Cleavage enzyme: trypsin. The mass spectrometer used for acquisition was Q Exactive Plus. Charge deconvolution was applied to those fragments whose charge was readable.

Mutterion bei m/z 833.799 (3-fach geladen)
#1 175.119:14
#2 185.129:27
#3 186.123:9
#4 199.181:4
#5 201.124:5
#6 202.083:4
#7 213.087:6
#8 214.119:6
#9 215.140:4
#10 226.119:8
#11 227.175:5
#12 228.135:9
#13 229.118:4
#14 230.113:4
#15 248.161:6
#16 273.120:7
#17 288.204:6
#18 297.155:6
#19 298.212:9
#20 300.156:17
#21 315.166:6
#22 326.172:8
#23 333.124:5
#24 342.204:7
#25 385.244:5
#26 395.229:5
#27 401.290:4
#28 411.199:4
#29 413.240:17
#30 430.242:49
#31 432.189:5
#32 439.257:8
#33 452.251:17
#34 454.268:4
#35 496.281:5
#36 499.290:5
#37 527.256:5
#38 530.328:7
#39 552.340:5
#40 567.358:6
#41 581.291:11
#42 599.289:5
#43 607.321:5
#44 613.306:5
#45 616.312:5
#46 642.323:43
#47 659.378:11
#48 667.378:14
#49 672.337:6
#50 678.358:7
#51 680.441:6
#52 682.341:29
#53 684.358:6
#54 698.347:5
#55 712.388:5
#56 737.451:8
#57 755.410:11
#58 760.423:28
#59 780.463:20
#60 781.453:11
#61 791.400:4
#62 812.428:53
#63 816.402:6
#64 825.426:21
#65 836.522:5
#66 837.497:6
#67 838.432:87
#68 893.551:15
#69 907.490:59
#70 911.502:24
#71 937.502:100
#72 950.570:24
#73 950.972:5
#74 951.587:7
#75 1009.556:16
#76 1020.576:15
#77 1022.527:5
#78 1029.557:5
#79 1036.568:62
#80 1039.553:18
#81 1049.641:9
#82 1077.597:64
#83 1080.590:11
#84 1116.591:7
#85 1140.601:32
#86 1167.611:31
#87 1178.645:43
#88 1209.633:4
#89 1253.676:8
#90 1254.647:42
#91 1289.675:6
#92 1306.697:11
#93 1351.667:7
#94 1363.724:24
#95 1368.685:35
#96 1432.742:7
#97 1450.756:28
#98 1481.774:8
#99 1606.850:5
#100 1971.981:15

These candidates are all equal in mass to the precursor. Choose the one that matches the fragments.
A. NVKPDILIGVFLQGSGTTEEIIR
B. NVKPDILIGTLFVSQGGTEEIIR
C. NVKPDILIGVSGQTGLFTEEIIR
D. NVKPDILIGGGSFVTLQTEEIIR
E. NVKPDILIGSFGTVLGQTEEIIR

NVKPDILIGVSGQTGLFTEEIIR (C). Counting the matched b and y ions gives 14 for A, 12 for B, 20 for C, 12 for D and 12 for E.

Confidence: 0.99
Identified fragments: 175.119 [y(1)] | 288.204 [y(2)] | 401.290 [y(3)] | 530.328 [y(4)] | 659.378 [y(5)] | 760.423 [y(6)] | 907.490 [y(7)] | 1020.576 [y(8)] | 1077.597 [y(9)] | 1178.645 [y(10)] | 1306.697 [y(11)] | 1363.724 [y(12)] | 1450.756 [y(13)] | 1606.850 [y(15)] | 214.119 [b(2)] | 667.378 [b(6)] | 780.463 [b(7)] | 893.551 [b(8)] | 950.570 [b(9)] | 1049.641 [b(10)] | 1289.675 [y(11)-NH3] | 1432.742 [y(13)-H2O] | 186.123 [a(2)] | 273.120 [internal SGQ] | 326.172 [internal PDI] | 342.204 [internal DIL] | 439.257 [internal PDIL] | 454.268 [internal KPDI] | 552.340 [internal PDILI]